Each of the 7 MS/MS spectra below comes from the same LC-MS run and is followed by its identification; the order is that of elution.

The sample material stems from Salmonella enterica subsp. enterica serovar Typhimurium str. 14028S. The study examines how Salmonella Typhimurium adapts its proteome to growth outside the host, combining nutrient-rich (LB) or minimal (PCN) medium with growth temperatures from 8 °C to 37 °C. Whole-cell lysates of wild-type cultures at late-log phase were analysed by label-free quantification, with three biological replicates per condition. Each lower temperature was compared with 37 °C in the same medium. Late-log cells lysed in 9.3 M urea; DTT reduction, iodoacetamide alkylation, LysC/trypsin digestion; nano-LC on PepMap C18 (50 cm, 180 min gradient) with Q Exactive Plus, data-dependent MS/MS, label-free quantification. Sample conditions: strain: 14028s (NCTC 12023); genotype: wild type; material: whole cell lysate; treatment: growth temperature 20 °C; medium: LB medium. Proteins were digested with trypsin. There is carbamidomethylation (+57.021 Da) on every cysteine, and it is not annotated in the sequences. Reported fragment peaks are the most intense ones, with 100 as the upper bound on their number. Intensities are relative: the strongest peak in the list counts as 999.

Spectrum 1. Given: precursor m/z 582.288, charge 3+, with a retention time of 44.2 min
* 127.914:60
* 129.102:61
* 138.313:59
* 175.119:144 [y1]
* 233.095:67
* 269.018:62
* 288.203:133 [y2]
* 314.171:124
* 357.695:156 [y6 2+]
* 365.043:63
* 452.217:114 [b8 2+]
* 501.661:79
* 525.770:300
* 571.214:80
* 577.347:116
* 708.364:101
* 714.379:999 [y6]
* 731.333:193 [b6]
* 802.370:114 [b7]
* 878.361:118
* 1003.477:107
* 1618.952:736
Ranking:
1. STREQEATQPDDVIR (90%)
Mods: none
Explained intensity: 46%
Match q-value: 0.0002

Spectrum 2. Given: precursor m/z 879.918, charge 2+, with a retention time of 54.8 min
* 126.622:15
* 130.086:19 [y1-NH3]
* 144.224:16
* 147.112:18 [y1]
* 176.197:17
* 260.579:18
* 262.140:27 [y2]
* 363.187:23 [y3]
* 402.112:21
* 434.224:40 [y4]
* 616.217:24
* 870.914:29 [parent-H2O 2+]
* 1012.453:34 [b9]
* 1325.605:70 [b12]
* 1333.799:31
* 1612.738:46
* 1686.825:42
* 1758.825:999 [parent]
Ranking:
1. (-17.03)-QQSSDRAQQVVDATDK (90%)
Mods: cyclisation to pyroglutamate on the N-terminus
Explained intensity: 85%
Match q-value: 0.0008

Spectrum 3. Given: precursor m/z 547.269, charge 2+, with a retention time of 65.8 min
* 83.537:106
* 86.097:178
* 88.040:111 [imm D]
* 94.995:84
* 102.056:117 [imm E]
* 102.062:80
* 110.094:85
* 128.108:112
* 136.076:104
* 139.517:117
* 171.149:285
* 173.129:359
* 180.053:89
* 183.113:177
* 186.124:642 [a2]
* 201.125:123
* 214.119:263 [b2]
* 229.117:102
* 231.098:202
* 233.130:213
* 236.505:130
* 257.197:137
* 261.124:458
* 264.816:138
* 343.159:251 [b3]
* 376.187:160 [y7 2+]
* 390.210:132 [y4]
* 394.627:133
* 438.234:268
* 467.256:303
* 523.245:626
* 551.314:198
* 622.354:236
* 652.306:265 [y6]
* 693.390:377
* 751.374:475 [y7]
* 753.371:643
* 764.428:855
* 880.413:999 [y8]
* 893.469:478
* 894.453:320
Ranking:
1. NVEVFDTGGR (90%)
Mods: none
Explained intensity: 31%
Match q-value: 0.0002
Apparently also in the isolation window: VTEAAALAGYK [z=2] - b2 = 201.13, y4 = 438.23, y6 = 622.35, y7 = 693.39, y8 = 764.43, y9 = 893.47

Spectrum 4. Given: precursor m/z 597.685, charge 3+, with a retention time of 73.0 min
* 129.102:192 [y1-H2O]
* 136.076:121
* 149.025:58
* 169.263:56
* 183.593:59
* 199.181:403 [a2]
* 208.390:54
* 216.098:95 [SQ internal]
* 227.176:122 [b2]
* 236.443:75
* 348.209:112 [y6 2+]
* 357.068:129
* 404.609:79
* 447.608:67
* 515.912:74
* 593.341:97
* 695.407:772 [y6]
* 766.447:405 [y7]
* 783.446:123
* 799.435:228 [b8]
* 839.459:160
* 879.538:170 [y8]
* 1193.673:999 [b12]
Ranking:
1. LISQASQALIAPPPKEK (90%)
Mods: none
Explained intensity: 75%
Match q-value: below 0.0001

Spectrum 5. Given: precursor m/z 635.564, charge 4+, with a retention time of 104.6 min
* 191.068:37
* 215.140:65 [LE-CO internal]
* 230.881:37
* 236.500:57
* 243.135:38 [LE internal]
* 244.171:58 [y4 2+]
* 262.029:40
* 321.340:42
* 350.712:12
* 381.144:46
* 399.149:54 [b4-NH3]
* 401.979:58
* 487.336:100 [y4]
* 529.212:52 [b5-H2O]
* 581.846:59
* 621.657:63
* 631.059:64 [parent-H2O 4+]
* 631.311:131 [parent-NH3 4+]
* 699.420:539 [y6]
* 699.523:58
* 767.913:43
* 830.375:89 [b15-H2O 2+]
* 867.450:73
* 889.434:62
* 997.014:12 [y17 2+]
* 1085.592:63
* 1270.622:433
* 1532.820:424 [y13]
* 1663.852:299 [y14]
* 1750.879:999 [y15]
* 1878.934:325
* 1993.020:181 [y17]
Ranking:
1. QAESMLESMASRIENYPDIKAR (90%)
Mods: none
Explained intensity: 67%
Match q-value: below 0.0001

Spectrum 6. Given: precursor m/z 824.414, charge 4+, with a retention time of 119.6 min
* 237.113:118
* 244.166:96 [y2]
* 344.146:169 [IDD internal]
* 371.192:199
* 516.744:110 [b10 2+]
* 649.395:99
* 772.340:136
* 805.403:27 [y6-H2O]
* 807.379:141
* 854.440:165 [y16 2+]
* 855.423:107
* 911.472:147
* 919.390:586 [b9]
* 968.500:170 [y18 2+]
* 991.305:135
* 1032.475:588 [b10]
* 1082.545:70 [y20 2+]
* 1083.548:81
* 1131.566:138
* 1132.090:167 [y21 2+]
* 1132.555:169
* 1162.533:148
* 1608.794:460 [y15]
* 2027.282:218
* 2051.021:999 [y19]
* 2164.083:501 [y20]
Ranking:
1. RAEGDGEGFIVIDDLVDTGGTAVAIREMYPK (90%)
Mods: none
Explained intensity: 69%
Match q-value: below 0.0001

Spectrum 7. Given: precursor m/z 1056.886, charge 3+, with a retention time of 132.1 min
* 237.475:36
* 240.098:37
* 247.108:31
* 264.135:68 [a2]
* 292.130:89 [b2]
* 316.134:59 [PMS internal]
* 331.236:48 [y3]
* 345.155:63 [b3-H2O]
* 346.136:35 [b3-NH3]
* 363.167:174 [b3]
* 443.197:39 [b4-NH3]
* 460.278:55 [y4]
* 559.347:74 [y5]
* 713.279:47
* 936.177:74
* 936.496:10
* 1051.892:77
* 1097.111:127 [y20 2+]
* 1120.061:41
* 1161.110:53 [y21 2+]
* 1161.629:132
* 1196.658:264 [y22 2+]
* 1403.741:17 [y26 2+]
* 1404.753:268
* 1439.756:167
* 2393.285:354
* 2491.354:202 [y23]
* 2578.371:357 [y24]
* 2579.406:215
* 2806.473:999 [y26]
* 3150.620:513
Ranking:
1. QYAPMSVAQQSLVLFAAERGYLADVELAK (90%)
Mods: none
Explained intensity: 58%
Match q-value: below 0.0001